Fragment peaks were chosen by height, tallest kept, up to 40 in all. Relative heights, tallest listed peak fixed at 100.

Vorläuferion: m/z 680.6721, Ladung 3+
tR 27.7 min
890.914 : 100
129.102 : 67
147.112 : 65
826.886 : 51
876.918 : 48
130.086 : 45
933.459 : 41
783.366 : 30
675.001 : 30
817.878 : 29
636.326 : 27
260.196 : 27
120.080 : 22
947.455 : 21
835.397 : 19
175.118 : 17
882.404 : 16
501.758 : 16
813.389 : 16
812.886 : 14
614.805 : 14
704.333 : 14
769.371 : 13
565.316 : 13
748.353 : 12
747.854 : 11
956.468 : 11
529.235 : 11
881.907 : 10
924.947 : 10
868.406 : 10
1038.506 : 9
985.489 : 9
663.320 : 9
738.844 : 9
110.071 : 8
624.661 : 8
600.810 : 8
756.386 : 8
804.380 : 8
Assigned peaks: immonium F = 120.08, y1-H2O = 129.10, y1-NH3 = 130.09, y1 = 147.11, y2 = 260.20, b8++ = 501.76, b4 = 529.24, parent-NH3+++ = 675.00, b11++ = 704.33, b12-H2O++ = 738.84, b12++ = 747.85, b12++ isotope = 748.35, y13++ = 756.39, b13++ = 783.37, b14-H2O++ = 817.88, b14++ = 826.89, y15-NH3++ = 876.92, b15-H2O++ = 881.91, b15-NH3++ = 882.40, b15++ = 890.91, b16++ = 947.46, b8-NH3 = 985.49, y9 = 1038.51
First choice: NREELGFRP(+15.99)EYSASQLK - 0.45 / something else - 0.55

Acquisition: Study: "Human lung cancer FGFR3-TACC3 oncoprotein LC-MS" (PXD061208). Source species: Homo sapiens. Conditions of this sample: strain: A549; material: cell lysate immunoprecipitate; genotype: FGFR3 overexpression; extract: anti-FLAG immunoprecipitation. Digest: trypsin. Peptides were fragmented with HCD and the spectra were recorded on Orbitrap Exploris 480.